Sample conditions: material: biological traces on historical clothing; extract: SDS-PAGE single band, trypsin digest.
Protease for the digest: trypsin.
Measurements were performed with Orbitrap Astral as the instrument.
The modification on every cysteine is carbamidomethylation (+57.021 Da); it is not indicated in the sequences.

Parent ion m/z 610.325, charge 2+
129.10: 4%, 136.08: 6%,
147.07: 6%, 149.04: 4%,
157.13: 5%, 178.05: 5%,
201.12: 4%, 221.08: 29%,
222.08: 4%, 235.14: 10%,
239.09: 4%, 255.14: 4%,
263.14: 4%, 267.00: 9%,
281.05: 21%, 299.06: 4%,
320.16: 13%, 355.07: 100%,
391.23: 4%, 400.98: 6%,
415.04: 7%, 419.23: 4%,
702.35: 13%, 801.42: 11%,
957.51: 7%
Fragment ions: 702.35 is y8, 801.42 is y9 +V, 957.51 is y11 +GV, 263.14 is b2 +VY, 320.16 is b3 +G, 419.23 is b4 +V, 235.14 is a2, 391.23 is a4, 136.08 is immonium Y
Potential peptides:
1) VYGVVGAGEVGGR: strong
Mods: none; Chemical formula: C53H86N16O17; Share of listed intensity explained: 25%; Cleavages seen: 4 of 12; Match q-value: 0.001; Residues whose order the peaks leave open: V1-Y2, G6-R13